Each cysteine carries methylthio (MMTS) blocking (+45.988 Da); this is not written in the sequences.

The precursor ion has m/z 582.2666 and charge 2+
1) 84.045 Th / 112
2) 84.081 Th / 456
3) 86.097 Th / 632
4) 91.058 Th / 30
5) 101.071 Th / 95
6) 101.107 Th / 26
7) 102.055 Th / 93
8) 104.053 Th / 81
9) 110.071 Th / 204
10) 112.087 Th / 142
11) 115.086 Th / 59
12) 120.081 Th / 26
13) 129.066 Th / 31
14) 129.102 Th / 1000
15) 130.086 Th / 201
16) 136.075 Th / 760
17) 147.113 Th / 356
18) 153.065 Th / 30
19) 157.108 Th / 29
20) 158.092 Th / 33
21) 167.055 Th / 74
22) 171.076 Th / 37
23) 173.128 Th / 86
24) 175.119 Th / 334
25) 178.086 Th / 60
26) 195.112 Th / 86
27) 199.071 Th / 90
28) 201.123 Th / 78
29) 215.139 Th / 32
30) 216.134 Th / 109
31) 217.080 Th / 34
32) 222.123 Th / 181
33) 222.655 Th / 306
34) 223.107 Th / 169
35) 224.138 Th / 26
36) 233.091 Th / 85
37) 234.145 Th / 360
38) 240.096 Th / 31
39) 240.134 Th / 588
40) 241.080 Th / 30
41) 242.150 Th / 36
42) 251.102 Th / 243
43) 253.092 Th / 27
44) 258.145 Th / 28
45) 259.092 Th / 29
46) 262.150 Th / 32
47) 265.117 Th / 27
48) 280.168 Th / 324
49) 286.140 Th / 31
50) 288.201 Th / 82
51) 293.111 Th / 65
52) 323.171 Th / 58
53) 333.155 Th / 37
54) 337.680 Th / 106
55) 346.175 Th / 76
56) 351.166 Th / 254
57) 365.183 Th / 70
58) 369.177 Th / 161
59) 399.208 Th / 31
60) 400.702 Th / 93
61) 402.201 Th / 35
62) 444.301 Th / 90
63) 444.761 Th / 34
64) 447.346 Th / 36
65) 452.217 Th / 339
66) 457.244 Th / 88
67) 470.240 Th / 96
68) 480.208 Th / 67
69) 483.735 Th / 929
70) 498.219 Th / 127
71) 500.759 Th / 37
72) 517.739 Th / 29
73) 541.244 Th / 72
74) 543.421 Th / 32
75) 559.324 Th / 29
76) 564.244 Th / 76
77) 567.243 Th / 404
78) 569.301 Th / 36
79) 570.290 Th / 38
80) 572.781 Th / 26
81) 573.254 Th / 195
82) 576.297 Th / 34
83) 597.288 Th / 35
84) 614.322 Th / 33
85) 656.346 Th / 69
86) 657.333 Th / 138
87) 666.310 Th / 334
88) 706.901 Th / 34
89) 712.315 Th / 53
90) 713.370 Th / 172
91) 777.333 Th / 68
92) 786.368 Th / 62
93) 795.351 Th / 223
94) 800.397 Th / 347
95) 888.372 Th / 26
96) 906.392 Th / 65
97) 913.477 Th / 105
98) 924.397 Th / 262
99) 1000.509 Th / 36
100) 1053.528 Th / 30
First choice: [Gln->pyro-Glu]-QKEEVDSMSK
Conf.: confident
PTMs: cyclisation to pyroglutamate on the N-terminus
Molecular formula: C47H78N12O20S
Calculated monoisotopic mass: 1162.5176 Da
Residues the ladder does not order: Q1-K2
What each peak is: 84.045 (a1) | 84.081 (Imm-K-NH3) | 101.071 (Imm-Q) | 101.107 (Imm-K) | 102.055 (Imm-E) | 104.053 (Imm-M) | 129.102 (y1-H2O) | 130.086 (y1-NH3) | 147.113 (y1) | 216.134 (y2-H2O) | 222.123 (b2-H2O) | 223.107 (b2-NH3) | 234.145 (y2) | 240.134 (b2) | 351.166 (b3-H2O) | 365.183 (y3) | 369.177 (b3) | 452.217 (y4) | 480.208 (b4-H2O) | 498.219 (b4) | 517.739 (y9-H2O++) | 567.243 (y5) | 597.288 (b5) | 666.310 (y6) | 712.315 (b6) | 795.351 (y7) | 906.392 (y8-H2O) | 924.397 (y8)

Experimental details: Taxonomy: Homo sapiens. Recorded for this sample: strain: HEK293T; material: cells (anti-FLAG immunoprecipitate); time: 48 h after transfection. Proteolytic enzyme: trypsin. The instrument was Q Exactive, and the fragmentation method was HCD.